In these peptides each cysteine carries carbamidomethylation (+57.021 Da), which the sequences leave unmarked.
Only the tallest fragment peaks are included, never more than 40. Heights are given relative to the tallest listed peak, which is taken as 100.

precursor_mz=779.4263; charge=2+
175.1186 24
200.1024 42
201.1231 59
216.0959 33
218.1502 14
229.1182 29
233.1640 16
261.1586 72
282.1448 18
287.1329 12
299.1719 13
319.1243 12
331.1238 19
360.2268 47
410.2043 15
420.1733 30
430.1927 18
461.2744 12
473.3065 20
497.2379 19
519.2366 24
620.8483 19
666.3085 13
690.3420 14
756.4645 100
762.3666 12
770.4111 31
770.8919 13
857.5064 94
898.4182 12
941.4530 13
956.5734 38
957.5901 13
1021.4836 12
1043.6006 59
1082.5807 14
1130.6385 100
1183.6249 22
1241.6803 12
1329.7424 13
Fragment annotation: 360.2268 (y3), 473.3065 (y4), 756.4645 (y7), 857.5064 (y8), 956.5734 (y9), 1043.6006 (y10), 1130.6385 (y11), 1329.7424 (y13), 229.1182 (b2), 1241.6803 (y12-17), 620.8483 (y12-18^2), 282.1448 (b3-18), 410.2043 (b4-18), 497.2379 (b5-18), 201.1231 (a2), 770.4111 (prec-18^2), 200.1024 (internal AQ), 216.0959 (internal QS), 287.1329 (internal AQS), 299.1719 (internal VAQ)
First choice: EVAQSSVTPSVINVK
Certainty: 99%
Chemical formula: C67H116N18O24; Theoretical neutral mass: 1556.8410 Da; Precursor error: -1.9 ppm; Share of listed intensity explained: 67%; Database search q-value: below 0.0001; Protein match: 5-aminolevulinate synthase (Alas1, A0A8C2LBK4); Organism: Cricetulus griseus; Measured neutral mass: 1556.838 Da; Order not fixed by the main ion series: E1-V2, A3-Q4, P9-V11, N13-K15

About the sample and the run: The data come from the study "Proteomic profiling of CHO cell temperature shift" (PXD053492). Sample organism: Cricetulus griseus. Sample details: strain: CHO-K1 (monoclonal antibody producing); material: cells; medium: SFM-II; treatment: temperature shift to 31 °C. The sample was digested using trypsin. The measurements used Orbitrap Eclipse as the mass spectrometer and HCD for fragmentation.